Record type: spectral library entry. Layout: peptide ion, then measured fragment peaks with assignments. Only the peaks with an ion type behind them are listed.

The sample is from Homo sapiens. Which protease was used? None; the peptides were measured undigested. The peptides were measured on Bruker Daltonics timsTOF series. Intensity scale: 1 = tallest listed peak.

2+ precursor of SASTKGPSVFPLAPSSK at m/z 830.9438
418.224,0.04 <y4+>
532.265,0.01 <b6+>
699.396,0.03 <y7+>
815.419,0.01 <b9+>
821.941,0.02 <parent-H2O++>
846.464,0.02 <y8+>
962.475,0.01 <b10+>
1129.617,0.03 <y11+>
1186.643,0.05 <y12+>
1243.661,0.02 <b13+>
1314.721,0.02 <y13+>
1415.778,0.01 <y14+>
1502.800,0.01 <y15+>
1660.880,1.00 <parent+>
Confidence: 0.99

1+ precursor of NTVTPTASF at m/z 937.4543
253.120,0.04 <y2+>
324.147,0.05 <y3+>
357.173,0.06 <PTAS internal>
371.189,0.05 <TPTA internal>
398.194,0.06 <b4-H2O+>
399.196,0.12 <b4-NH3+>
416.210,0.18 <b4+>
496.251,0.04 <b5-NH3+>
504.249,0.04 <y5-H2O+>
522.250,1.00 <y5+>
596.286,0.05 <b6-H2O+>
605.278,0.05 <y6-H2O+>
614.301,0.08 <b6+>
623.298,0.36 <y6+>
667.337,0.19 <b7-H2O+>
668.350,0.05 <b7-NH3+>
685.350,0.13 <b7+>
722.344,0.04 <y7+>
755.361,0.05 <b8-NH3+>
772.382,0.06 <b8+>
919.459,0.11 <parent-H2O+>
Confidence: 0.99

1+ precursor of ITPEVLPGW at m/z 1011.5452
227.102,0.08 <PE internal>
326.168,0.45 <PEV internal>
328.143,0.06 <TPE internal>
359.166,0.51 <y3+>
367.228,0.03 <VLPG internal>
427.214,0.18 <TPEV internal>
439.251,0.55 <PEVL internal>
441.227,0.03 <b4+>
472.252,0.32 <y4+>
512.300,0.06 <a5+>
522.286,0.23 <b5-H2O+>
536.305,0.05 <PEVLP internal>
540.299,0.86 <b5+>
571.308,0.05 <y5+>
593.325,0.03 <PEVLPG internal>
625.380,0.17 <a6+>
635.370,0.36 <b6-H2O+>
653.380,1.00 <b6+>
750.430,0.09 <b7+>
797.414,0.43 <y7+>
807.447,0.05 <b8+>
Confidence: 0.99

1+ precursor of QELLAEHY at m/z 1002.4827
243.134,0.01 <EL internal>
301.128,0.01 <y2-H2O+>
319.134,0.10 <y2+>
427.248,0.01 <ELLA internal>
430.168,0.03 <y3-H2O+>
448.179,0.11 <y3+>
456.275,0.01 <a4+>
466.265,0.03 <b4-H2O+>
467.246,0.05 <b4-NH3+>
484.271,0.05 <b4+>
519.215,0.17 <y4+>
527.317,0.01 <a5+>
537.297,0.03 <b5-H2O+>
538.284,0.05 <b5-NH3+>
555.311,0.07 <b5+>
632.300,0.12 <y5+>
656.361,0.02 <a6+>
666.335,0.03 <b6-H2O+>
667.325,0.06 <b6-NH3+>
684.352,0.10 <b6+>
745.381,0.11 <y6+>
793.414,0.10 <a7+>
803.399,0.02 <b7-H2O+>
804.385,0.12 <b7-NH3+>
821.410,0.17 <b7+>
984.475,0.26 <parent-H2O+>
985.461,1.00 <parent-NH3+>
Confidence: 0.99

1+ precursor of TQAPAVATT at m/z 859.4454
268.159,0.13 <PAV internal>
297.156,0.03 <QAP internal>
301.147,0.13 <b3+>
339.197,0.23 <APAV internal>
391.211,0.06 <y4+>
398.197,0.12 <b4+>
440.245,0.27 <PAVAT internal>
451.229,0.11 <b5-H2O+>
452.213,0.07 <b5-NH3+>
469.236,0.34 <b5+>
540.305,0.15 <a6+>
541.291,0.41 <y6-H2O+>
550.295,0.25 <b6-H2O+>
559.302,1.00 <y6+>
568.303,0.79 <b6+>
621.324,0.19 <b7-H2O+>
622.308,0.07 <b7-NH3+>
630.340,0.40 <y7+>
639.339,0.39 <b7+>
722.382,0.13 <b8-H2O+>
740.386,0.17 <b8+>
841.436,0.13 <parent-H2O+>
Confidence: 0.99

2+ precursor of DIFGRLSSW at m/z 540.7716
561.307,0.02 <a5+>
589.303,0.02 <b5+>
630.332,0.02 <y5-H2O+>
648.345,0.04 <y5+>
702.392,0.04 <b6+>
705.361,0.31 <y6+>
761.422,0.04 <a7+>
789.416,0.10 <b7+>
834.411,0.04 <y7-H2O+>
848.457,0.04 <a8+>
852.431,1.00 <y7+>
858.445,0.01 <b8-H2O+>
876.455,0.12 <b8+>
Confidence: 0.99